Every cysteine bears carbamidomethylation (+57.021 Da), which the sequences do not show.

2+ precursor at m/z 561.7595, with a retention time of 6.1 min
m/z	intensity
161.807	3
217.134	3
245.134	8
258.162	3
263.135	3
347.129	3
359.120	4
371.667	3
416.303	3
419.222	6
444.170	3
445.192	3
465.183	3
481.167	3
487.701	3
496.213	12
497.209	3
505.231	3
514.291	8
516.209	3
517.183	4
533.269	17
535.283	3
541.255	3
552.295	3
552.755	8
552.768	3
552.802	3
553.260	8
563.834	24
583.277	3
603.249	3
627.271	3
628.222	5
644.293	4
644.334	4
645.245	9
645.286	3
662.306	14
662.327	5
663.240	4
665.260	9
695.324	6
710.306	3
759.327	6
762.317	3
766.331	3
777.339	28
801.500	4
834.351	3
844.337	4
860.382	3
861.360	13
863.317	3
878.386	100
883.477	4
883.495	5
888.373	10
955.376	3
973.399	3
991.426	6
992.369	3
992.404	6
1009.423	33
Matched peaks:
  419.222 y4
  533.269 y5
  662.306 y6
  777.339 y7
  878.386 y8
  1009.423 y9
  245.134 b2
  644.293 y6-H2O
  645.286 y6-NH3
  759.327 y7-H2O
  860.382 y8-H2O
  861.360 y8-NH3
  991.426 y9-H2O
  992.404 y9-NH3
  496.213 y9-H2O 2+
  217.134 a2
  552.755 precursor-H2O 2+
  359.120 internal DEN
  553.260 precursor-H2O 2+ isotope
ID: IMTDENGQSK
Posterior probability: 99%
Could also be: none
Chemical formula: C44H75N13O19S
Theoretical neutral mass: 1121.5023 Da
Cleavages seen: 6 of 9
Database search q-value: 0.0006
Order taken from the database: G7-K10

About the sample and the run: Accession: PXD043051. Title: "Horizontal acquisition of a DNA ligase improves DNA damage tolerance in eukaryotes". Species of origin: Adineta vaga. Protease used: trypsin. Instrument: timsTOF Pro.